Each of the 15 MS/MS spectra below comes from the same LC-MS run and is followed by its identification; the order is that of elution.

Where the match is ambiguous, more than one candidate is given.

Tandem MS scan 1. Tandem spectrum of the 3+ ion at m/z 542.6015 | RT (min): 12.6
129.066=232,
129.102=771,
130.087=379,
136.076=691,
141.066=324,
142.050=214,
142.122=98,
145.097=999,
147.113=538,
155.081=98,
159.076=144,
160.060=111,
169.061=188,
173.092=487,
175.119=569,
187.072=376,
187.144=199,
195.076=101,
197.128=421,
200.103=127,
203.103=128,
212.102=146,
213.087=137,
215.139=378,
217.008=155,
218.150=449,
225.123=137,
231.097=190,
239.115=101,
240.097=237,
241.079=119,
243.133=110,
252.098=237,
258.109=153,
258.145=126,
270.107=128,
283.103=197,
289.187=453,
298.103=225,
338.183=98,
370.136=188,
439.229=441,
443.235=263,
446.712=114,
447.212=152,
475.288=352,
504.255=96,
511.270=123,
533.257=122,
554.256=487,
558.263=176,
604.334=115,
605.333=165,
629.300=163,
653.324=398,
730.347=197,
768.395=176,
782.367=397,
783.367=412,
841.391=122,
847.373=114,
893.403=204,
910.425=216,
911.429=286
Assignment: ITELEAQNSEHQAR
Assignment confidence: strong
Chemical formula: C66H108N22O26
Share of listed intensity explained: 11%
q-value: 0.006
Taxon: Mus musculus
Measured neutral mass: 1624.783 Da
Order not fixed by the main ion series: I1-T2, E3-Q7, N8-E10, H11-A13
Assignments:
mz,ion
175.119,y1+
187.144,a2+
197.128,b2-H2O+
215.139,b2+
511.270,y4+
841.391,y7+

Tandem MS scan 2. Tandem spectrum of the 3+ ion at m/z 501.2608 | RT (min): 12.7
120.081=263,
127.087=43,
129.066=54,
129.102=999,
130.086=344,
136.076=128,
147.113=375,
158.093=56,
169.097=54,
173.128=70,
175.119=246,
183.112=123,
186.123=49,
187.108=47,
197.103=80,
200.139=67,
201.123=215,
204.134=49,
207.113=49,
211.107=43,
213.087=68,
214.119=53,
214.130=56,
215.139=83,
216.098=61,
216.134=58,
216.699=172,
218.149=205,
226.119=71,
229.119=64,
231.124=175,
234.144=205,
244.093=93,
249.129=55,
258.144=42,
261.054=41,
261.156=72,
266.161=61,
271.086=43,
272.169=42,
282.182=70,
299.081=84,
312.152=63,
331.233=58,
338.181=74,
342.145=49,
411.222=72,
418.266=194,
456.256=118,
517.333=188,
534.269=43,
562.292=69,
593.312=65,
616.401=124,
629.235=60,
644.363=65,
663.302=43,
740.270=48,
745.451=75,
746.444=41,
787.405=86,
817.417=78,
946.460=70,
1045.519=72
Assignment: KHC[+58.0055]SDKEVVSLAK
Assignment confidence: strong
Taxon: Mus musculus
Measured neutral mass: 1500.761 Da
Assignments:
mz,ion
129.102,y1-H2O+
130.086,y1-NH3+
147.113,y1+
200.139,y2-H2O+
201.123,y2-NH3+
218.149,y2+
266.161,b2+
331.233,y3+
418.266,y4+
517.333,y5+
616.401,y6+
629.235,b5+
745.451,y7+

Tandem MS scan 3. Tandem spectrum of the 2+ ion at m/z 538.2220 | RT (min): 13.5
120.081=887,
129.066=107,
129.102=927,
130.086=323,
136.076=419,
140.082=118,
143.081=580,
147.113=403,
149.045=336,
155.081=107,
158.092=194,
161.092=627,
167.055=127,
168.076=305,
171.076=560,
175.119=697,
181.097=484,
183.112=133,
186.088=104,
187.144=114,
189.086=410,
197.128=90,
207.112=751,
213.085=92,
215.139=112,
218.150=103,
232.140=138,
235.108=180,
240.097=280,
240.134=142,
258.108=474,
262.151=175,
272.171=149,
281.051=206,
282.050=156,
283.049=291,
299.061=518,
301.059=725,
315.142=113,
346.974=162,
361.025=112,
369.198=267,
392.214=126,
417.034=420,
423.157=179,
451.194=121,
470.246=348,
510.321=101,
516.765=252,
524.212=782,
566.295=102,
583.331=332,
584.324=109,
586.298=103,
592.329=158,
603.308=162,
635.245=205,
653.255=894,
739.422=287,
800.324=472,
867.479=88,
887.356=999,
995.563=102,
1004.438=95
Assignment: STSFETC[+58.0055]SR
Assignment confidence: strong
Measured neutral mass: 1074.429 Da
Assignments:
mz,ion
120.081,Imm-F
158.092,y1-NH3+
161.092,a2+
171.076,b2-H2O+
175.119,y1+
189.086,b2+
258.108,b3-H2O+
262.151,y2+
524.212,y4+
635.245,y5-H2O+
653.255,y5+
800.324,y6+
887.356,y7+

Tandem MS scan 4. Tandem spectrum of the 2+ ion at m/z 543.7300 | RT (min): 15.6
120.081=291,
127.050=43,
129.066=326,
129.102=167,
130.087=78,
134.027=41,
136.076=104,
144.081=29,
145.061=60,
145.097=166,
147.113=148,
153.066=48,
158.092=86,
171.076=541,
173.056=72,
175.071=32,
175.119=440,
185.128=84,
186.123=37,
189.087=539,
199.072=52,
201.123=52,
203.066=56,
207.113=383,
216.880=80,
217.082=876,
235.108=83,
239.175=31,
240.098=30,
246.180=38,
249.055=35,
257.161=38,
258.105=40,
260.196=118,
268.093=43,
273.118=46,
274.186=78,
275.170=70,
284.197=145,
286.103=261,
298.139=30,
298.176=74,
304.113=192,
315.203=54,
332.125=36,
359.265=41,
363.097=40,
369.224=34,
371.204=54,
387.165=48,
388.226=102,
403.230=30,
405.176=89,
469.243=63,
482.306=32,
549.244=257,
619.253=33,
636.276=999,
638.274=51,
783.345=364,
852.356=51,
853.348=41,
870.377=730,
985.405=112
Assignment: TDSFSC[+58.0055]NVR
Assignment confidence: strong
Measured neutral mass: 1085.445 Da
Assignments:
mz,ion
120.081,Imm-F
158.092,y1-NH3+
175.071,DS-CO internal
175.119,y1+
189.087,a2+
199.072,b2-H2O+
203.066,DS internal
207.113,SF-CO internal
217.082,b2+
235.108,SF internal
249.055,SC[+58.0055] internal
257.161,y2-NH3+
274.186,y2+
286.103,b3-H2O+
304.113,b3+
363.097,SC[+58.0055]N internal
371.204,y3-NH3+
388.226,y3+
549.244,y4+
619.253,y5-NH3+
636.276,y5+
783.345,y6+
853.348,y7-NH3+
870.377,y7+
985.405,y8+

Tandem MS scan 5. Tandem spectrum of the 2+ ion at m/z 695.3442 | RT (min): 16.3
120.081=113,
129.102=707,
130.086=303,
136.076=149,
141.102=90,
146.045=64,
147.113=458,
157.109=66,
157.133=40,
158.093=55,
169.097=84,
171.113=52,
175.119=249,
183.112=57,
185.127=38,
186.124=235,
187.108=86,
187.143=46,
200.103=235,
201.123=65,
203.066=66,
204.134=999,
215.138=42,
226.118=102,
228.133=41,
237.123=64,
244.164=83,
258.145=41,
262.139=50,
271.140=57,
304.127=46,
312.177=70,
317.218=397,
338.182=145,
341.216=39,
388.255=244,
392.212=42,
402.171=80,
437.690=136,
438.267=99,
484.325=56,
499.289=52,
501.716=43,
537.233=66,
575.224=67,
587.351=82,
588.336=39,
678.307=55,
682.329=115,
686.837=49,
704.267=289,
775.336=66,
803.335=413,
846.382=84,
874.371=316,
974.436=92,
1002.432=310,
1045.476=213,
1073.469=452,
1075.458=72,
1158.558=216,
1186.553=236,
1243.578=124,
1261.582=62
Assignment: RQC[+58.0055]EEVAQALGK
Assignment confidence: strong
Taxon: Mus musculus
Measured neutral mass: 1388.674 Da
Assignments:
mz,ion
129.102,y1-H2O+
130.086,y1-NH3+
147.113,y1+
157.133,AL-CO internal
171.113,VA internal
185.127,AL internal
186.124,y2-H2O+
187.108,y2-NH3+
200.103,AQ internal
204.134,y2+
271.140,AQA internal
317.218,y3+
388.255,y4+
402.171,b6++
437.690,b7++
499.289,y5-NH3+
501.716,b8++
537.233,b9++
575.224,b4+
587.351,y6+
704.267,b5+
775.336,a6+
803.335,b6+
846.382,a7+
874.371,b7+
974.436,a8+
1002.432,b8+
1045.476,a9+
1073.469,b9+
1158.558,a10+
1186.553,b10+
1243.578,b11+

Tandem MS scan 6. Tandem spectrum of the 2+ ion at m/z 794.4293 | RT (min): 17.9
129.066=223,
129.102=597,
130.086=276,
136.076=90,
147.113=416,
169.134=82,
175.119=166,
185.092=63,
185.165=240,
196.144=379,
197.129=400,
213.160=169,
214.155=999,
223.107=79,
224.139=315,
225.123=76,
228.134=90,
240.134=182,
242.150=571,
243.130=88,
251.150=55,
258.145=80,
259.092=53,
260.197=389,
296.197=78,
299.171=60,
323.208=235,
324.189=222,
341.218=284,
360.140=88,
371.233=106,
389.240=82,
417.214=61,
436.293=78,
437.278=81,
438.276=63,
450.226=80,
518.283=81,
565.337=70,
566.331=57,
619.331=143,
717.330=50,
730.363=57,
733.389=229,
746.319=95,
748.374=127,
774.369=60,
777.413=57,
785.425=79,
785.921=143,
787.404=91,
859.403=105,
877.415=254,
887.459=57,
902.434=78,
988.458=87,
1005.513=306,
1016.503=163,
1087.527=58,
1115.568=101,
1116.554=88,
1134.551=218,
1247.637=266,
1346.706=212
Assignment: QIVLEKEETEELK
Assignment confidence: very strong
Chemical formula: C69H118N16O26
Share of listed intensity explained: 70%
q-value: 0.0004
Taxon: Mus musculus
Measured neutral mass: 1586.844 Da
Order not fixed by the main ion series: Q1-I2
Assignments:
mz,ion
129.102,y1-H2O+
130.086,y1-NH3+
147.113,y1+
185.165,IV-CO internal
213.160,IV internal
214.155,a2+
224.139,b2-H2O+
225.123,b2-NH3+
240.134,EK-H2O internal
242.150,b2+
258.145,EK internal
259.092,EE internal
260.197,y2+
323.208,b3-H2O+
324.189,b3-NH3+
341.218,b3+
360.140,EET internal
371.233,y3-H2O+
389.240,y3+
436.293,b4-H2O+
437.278,b4-NH3+
518.283,y4+
565.337,b5-H2O+
619.331,y5+
730.363,y6-H2O+
748.374,y6+
785.425,prec-H2O++
785.921,prec-NH3++
859.403,y7-H2O+
877.415,y7+
1005.513,y8+
1134.551,y9+
1247.637,y10+
1346.706,y11+

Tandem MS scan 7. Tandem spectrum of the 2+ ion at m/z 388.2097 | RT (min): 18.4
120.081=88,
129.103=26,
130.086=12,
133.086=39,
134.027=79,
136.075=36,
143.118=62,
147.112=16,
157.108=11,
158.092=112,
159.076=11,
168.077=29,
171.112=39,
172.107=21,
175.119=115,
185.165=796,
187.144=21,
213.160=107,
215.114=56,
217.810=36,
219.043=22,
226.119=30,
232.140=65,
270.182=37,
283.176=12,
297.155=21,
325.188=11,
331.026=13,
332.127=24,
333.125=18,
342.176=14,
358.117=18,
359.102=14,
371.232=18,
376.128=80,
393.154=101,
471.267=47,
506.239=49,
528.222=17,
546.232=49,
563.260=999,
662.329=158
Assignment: LVGLC[+58.0055]GR
Assignment confidence: strong
Taxon: Mus musculus
Measured neutral mass: 774.405 Da
Assignments:
mz,ion
143.118,GL-CO internal
157.108,y1-H2O+
158.092,y1-NH3+
171.112,GL internal
175.119,y1+
185.165,a2+
213.160,b2+
215.114,y2-NH3+
219.043,C[+58.0055]G internal
232.140,y2+
270.182,b3+
332.127,GLC[+58.0055] internal
376.128,y3-NH3+
393.154,y3+
506.239,y4+
546.232,y5-NH3+
563.260,y5+
662.329,y6+

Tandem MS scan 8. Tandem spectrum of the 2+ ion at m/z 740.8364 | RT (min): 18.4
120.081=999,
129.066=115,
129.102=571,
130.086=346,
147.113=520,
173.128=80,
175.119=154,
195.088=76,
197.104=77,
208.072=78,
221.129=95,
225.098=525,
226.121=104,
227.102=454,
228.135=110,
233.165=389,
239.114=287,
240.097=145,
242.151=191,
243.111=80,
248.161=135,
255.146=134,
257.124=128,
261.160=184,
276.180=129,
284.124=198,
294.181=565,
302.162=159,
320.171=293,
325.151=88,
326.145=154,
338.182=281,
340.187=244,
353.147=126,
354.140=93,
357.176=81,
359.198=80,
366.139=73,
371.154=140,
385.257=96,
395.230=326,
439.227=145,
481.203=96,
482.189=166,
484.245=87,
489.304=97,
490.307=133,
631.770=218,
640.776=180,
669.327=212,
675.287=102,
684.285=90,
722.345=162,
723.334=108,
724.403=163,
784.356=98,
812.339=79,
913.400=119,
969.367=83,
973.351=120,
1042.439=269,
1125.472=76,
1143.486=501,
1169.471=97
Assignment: ISHTEEDC[+58.0055]LTFK
Assignment confidence: strong
Taxon: Mus musculus
Measured neutral mass: 1479.658 Da
Assignments:
mz,ion
120.081,Imm-F
129.102,y1-H2O+
130.086,y1-NH3+
147.113,y1+
173.128,a2+
197.104,SH-CO internal
225.098,SH internal
239.114,HT internal
294.181,y2+
320.171,b3-H2O+
326.145,SHT internal
338.182,b3+
395.230,y3+
439.227,b4+
490.307,y4-H2O+
631.770,y10-H2O++
640.776,y10++
669.327,y5+
675.287,y11-H2O++
684.285,y11++
784.356,y6+
812.339,b7+
913.400,y7+
973.351,b8+
1042.439,y8+
1125.472,y9-H2O+
1143.486,y9+
1169.471,b10-H2O+

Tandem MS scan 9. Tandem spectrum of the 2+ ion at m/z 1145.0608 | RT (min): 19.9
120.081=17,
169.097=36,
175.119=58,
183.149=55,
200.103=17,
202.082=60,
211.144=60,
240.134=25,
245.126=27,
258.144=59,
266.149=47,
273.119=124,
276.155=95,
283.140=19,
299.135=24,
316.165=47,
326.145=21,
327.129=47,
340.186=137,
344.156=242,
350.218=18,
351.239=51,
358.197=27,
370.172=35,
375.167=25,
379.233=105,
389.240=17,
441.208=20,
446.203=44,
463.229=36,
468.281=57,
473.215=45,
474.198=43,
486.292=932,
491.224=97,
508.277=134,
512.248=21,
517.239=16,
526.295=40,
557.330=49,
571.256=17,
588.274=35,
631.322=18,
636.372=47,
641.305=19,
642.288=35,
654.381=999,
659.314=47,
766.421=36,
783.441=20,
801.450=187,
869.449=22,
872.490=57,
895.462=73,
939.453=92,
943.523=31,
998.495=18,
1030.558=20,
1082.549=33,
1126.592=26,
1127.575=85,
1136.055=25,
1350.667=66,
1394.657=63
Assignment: AQPLRAEEPGVSDQSVFSSER
Assignment confidence: strong
Chemical formula: C96H153N29O36
Share of listed intensity explained: 9%
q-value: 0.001
Taxon: Mus musculus
Measured neutral mass: 2288.107 Da
Order not fixed by the main ion series: A1-Q2, P3-E7, P9-V11, S12-D13, Q14-E20
Assignments:
mz,ion
120.081,Imm-F
175.119,y1+
200.103,b2+
571.256,y10++
766.421,b7+
895.462,b8+
939.453,y8+
1136.055,prec-H2O++
1350.667,b13+
1394.657,y13+

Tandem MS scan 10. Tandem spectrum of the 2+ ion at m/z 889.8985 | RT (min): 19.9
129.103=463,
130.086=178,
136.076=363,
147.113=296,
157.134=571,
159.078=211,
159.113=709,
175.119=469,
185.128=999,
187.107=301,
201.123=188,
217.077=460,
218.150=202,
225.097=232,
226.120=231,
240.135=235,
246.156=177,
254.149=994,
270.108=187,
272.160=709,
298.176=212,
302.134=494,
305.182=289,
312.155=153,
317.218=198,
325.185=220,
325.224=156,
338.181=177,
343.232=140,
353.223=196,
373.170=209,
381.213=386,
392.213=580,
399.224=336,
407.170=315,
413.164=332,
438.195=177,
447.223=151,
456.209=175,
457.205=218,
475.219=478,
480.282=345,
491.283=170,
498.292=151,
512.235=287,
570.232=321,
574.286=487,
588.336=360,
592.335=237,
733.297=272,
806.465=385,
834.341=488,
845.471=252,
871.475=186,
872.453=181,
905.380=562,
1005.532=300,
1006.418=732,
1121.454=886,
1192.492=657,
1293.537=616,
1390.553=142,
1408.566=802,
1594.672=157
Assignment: IASVDTADTATYYC[+58.0055]AR
Assignment confidence: strong
Measured neutral mass: 1777.782 Da
Assignments:
mz,ion
136.076,Imm-Y
157.134,a2+
159.113,SV-CO internal
175.119,y1+
185.128,b2+
187.107,SV internal
246.156,y2+
254.149,b3-H2O+
272.160,b3+
302.134,SVD internal
373.170,ASVD internal
407.170,y3+
570.232,y4+
733.297,y5+
834.341,y6+
905.380,y7+
1121.454,y9+
1192.492,y10+
1293.537,y11+
1390.553,y12-H2O+
1408.566,y12+
1594.672,y14+

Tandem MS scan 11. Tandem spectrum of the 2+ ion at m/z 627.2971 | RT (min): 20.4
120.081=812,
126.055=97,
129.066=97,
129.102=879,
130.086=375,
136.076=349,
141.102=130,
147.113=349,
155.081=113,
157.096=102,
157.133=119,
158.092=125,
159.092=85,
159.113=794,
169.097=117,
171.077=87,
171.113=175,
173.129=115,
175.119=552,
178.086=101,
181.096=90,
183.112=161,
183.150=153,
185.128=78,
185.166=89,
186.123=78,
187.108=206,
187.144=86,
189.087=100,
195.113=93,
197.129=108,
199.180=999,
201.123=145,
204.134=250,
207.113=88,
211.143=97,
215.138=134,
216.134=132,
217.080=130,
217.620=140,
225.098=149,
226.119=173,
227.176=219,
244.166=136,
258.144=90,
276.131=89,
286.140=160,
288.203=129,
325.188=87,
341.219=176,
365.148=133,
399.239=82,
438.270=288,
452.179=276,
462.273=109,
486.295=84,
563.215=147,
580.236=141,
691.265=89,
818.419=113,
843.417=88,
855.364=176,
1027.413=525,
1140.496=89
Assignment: LLGDFQQSC[+58.0055]GK
Assignment confidence: strong
Taxon: Mus musculus
Measured neutral mass: 1252.580 Da
Assignments:
mz,ion
120.081,Imm-F
129.102,y1-H2O+
130.086,y1-NH3+
147.113,y1+
186.123,y2-H2O+
187.108,y2-NH3+
199.180,a2+
204.134,y2+
227.176,b2+
286.140,LGD internal
365.148,y3+
452.179,y4+
563.215,y5-NH3+
580.236,y5+
691.265,y6-NH3+
855.364,y7+
1027.413,y9+
1140.496,y10+

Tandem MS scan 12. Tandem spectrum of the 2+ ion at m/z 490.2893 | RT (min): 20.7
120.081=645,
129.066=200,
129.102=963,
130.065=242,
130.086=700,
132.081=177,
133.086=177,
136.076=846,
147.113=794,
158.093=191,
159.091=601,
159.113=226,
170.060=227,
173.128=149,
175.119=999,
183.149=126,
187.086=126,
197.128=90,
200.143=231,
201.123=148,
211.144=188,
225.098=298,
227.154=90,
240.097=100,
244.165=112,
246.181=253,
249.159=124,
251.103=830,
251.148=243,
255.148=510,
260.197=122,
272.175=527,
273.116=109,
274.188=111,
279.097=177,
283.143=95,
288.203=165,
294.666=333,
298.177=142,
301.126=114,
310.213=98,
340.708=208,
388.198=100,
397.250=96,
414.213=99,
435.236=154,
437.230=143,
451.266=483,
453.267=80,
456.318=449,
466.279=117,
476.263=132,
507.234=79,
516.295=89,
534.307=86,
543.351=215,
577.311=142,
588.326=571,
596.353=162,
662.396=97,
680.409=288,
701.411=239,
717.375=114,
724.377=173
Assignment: WLHSPLVK
Assignment confidence: very strong
Chemical formula: C48H74N12O10
Share of listed intensity explained: 31%
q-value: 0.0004
Taxon: Mus musculus
Measured neutral mass: 978.564 Da
Order not fixed by the main ion series: P5-L6
Assignments:
mz,ion
129.102,y1-H2O+
130.086,y1-NH3+
147.113,y1+
159.091,Imm-W
246.181,y2+
298.177,SPL internal
310.213,PLV internal
340.708,y6++
397.250,y7++
435.236,LHSP internal
437.230,b3+
456.318,y4+
543.351,y5+
662.396,y6-H2O+
680.409,y6+

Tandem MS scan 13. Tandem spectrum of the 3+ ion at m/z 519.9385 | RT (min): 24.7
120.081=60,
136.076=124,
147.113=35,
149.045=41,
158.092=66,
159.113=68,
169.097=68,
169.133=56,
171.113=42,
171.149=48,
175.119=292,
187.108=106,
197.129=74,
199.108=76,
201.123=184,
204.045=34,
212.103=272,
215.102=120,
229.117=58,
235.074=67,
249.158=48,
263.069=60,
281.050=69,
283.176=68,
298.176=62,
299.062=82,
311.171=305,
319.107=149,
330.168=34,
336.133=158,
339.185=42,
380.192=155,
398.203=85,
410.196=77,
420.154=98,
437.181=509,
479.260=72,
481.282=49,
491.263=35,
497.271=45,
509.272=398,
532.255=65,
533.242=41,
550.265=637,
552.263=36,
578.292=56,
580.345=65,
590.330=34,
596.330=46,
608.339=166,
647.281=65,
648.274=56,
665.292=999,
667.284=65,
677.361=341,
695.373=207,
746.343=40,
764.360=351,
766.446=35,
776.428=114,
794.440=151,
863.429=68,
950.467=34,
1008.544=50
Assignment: VPTPNVSVVDLTC[+58.0055]R
Assignment confidence: strong
Measured neutral mass: 1556.794 Da
Assignments:
mz,ion
158.092,y1-NH3+
159.113,VS-CO internal
169.097,VS-H2O internal
169.133,a2+
171.113,PT-CO internal
175.119,y1+
187.108,VS internal
197.129,b2+
199.108,PT internal
201.123,DL-CO internal
212.103,PN internal
215.102,VD internal
229.117,DL internal
235.074,TC[+58.0055]-CO internal
263.069,TC[+58.0055] internal
298.176,b3+
311.171,PNV internal
319.107,y2-NH3+
330.168,DLT internal
336.133,y2+
398.203,PNVS internal
420.154,y3-NH3+
437.181,y3+
491.263,b5-H2O+
497.271,PNVSV internal
509.272,b5+
532.255,y4-H2O+
533.242,y4-NH3+
550.265,y4+
580.345,a6+
590.330,b6-H2O+
608.339,b6+
647.281,y5-H2O+
665.292,y5+
677.361,b7-H2O+
695.373,b7+
746.343,y6-H2O+
764.360,y6+
766.446,a8+
776.428,b8-H2O+
794.440,b8+
863.429,y7+
950.467,y8+
1008.544,b10+

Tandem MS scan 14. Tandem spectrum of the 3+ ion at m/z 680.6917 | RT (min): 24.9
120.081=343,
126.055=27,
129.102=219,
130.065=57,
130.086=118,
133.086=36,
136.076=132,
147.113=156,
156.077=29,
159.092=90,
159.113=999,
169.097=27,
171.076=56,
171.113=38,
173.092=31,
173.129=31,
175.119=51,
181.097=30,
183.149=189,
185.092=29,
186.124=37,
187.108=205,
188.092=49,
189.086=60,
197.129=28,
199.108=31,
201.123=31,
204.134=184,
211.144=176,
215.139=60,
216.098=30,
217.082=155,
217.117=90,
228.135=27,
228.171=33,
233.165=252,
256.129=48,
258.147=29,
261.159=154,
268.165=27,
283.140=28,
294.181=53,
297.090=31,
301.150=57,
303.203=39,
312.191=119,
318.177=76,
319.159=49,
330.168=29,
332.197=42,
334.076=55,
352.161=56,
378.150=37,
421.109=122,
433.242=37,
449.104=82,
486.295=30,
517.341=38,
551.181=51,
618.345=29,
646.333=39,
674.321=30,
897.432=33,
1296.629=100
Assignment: LFATPLTPSSTYEDLKEK
Assignment confidence: strong
Chemical formula: C93H146N20O31
Share of listed intensity explained: 31%
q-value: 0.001
Taxon: Mus musculus
Measured neutral mass: 2039.053 Da
Order not fixed by the main ion series: L1-F2, P5-T7, P8-E17
Assignments:
mz,ion
120.081,Imm-F
129.102,y1-H2O+
130.086,y1-NH3+
136.076,Imm-Y
147.113,y1+
233.165,a2+
258.147,y2-H2O+
261.159,b2+
294.181,TPL-H2O internal
312.191,TPL internal
332.197,b3+
433.242,b4+
1296.629,y11+

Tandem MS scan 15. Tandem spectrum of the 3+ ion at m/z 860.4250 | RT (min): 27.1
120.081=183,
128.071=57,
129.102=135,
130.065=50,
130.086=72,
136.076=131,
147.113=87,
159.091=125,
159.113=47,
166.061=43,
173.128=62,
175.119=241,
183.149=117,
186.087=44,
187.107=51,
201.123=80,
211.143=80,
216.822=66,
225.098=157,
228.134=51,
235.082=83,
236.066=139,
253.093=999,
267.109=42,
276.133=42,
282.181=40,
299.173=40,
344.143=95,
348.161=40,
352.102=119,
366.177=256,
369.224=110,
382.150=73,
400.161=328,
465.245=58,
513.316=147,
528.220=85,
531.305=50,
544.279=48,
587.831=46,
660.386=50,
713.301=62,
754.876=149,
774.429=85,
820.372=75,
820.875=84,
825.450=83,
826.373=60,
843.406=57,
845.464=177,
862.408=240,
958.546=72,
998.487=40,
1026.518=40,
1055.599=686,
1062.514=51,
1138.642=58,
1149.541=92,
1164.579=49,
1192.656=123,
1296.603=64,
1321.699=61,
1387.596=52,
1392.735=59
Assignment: DHFQGQLC[+58.0055]SLAEHPIANFPLQR
Assignment confidence: strong
Taxon: Mus musculus
Measured neutral mass: 2578.253 Da
Assignments:
mz,ion
120.081,Imm-F
173.128,SL-CO internal
175.119,y1+
183.149,PI-CO internal
186.087,QG internal
201.123,SL internal
211.143,PI internal
225.098,a2+
235.082,b2-H2O+
253.093,b2+
267.109,EH internal
276.133,FQ internal
282.181,PIA internal
299.173,GQL internal
382.150,b3-H2O+
400.161,b3+
513.316,y4+
528.220,b4+
660.386,y5+
713.301,b6+
774.429,y6+
845.464,y7+
958.546,y8+
1026.518,y18++
1055.599,y9+
1192.656,y10+
1321.699,y11+
1387.596,b12+
1392.735,y12+

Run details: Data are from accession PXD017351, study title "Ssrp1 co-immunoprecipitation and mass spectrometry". Sample origin: Mus musculus. Anti-HA magnetic bead immunoprecipitation from cell lysates, SDS elution, SDS-PAGE, digestion and labelling; EASY-nLC 1200 coupled to Q Exactive HF-X; searched with Proteome Discoverer 2.2. Experimental condition: strain: E14 embryonic stem cells; material: cells; treatment: bait: 3HA-Ssrp1; extract: anti-HA immunoprecipitation. Digestion of the proteins employed trypsin. Fragmentation was carried out by HCD.